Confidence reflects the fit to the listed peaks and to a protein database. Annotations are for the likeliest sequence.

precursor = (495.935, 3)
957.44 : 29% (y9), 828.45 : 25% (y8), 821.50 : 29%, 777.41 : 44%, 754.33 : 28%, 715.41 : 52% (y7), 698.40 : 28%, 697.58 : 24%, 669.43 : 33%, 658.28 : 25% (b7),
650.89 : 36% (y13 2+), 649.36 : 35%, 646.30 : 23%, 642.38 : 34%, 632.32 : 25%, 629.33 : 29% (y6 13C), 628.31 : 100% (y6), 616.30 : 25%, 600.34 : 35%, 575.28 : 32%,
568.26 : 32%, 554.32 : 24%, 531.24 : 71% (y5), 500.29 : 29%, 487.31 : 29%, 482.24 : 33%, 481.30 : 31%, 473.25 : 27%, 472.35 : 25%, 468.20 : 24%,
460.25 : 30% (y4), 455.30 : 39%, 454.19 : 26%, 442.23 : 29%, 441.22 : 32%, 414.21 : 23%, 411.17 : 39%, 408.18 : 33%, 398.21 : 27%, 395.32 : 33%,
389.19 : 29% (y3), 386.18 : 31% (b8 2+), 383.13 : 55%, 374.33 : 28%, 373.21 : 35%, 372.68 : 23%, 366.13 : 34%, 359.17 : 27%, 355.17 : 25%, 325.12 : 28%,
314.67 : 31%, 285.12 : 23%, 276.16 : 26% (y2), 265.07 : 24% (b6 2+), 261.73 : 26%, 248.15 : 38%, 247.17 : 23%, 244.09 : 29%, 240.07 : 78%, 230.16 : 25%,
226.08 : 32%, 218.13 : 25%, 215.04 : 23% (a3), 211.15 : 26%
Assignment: GQGSAKELSPAALEK (almost certain)
Theoretical neutral mass: 1484.7835 Da | Share of listed intensity explained: 26% | Bonds covered: 9 of 14 | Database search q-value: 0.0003 | Protein's organism: Homo sapiens | Neutral mass: 1484.783 Da | Stretches of unproven order: G1-Q2, G3-K6, E14-K15

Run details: Material from Homo sapiens was analysed. Sample conditions: strain: HEK293A; material: cells; genotype: co-transfected NTD-RRP1B and CTD-PP1g split TurboID; treatment: biotin labeling; time: 4 h biotin labeling; extract: streptavidin affinity purification, on-bead digestion. Enzymatic digestion was performed using trypsin. These are HCD spectra acquired on LTQ Orbitrap. Low-resolution MS/MS; allow 0.5 m/z on fragment masses.